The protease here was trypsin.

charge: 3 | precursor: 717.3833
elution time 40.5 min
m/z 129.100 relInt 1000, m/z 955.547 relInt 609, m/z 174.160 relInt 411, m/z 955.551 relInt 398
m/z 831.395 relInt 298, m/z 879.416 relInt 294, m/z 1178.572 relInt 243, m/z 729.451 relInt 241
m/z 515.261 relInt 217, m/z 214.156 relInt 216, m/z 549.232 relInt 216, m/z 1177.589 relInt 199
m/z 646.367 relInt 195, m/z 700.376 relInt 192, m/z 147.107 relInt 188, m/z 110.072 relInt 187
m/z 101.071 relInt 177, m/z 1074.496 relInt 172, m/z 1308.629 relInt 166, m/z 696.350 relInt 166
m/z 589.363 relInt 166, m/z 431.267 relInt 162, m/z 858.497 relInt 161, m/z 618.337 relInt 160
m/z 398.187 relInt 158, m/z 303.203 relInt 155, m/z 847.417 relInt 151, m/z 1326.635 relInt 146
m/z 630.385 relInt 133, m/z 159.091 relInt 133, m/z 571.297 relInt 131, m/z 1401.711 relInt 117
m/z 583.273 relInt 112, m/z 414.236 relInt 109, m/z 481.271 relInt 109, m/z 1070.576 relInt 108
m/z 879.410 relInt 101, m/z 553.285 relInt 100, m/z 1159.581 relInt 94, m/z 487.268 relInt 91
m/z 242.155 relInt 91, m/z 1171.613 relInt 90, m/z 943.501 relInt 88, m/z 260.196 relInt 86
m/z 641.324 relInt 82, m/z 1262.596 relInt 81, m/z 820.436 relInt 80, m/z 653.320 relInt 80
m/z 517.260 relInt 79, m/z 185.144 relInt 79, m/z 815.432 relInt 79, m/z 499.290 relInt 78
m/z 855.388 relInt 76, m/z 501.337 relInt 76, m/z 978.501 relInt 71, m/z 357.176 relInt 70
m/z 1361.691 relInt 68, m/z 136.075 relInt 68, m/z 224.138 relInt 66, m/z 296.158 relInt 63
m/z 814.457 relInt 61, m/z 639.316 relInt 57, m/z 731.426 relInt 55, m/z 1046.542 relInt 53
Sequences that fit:
1. QLVSAHLTETDPEVEQIIK [99%]
Modified residues: none | Matched intensity: 32% | Bonds covered: 10 of 18 | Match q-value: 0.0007 | Measured neutral mass: 2149.128 Da | Residues the ladder does not order: Q1-A5, H6-L7, T8-E9, Q16-I17, I18-K19
Peak assignments: 101.071 -> a1, 110.072 -> immonium H, 214.156 -> a2, 224.138 -> b2-H2O, 260.196 -> y2, 357.176 -> int. VEQ, 481.271 -> b5-H2O, 499.290 -> b5, 501.337 -> y4, 583.273 -> int. PEVEQ, 618.337 -> b6-H2O, 630.385 -> y5, 729.451 -> y6, 731.426 -> b7-H2O, 858.497 -> y7, 955.547 -> y8, 1070.576 -> y9, 1171.613 -> y10, 1177.589 -> b11-H2O, 1178.572 -> b11-NH3, 1401.711 -> y12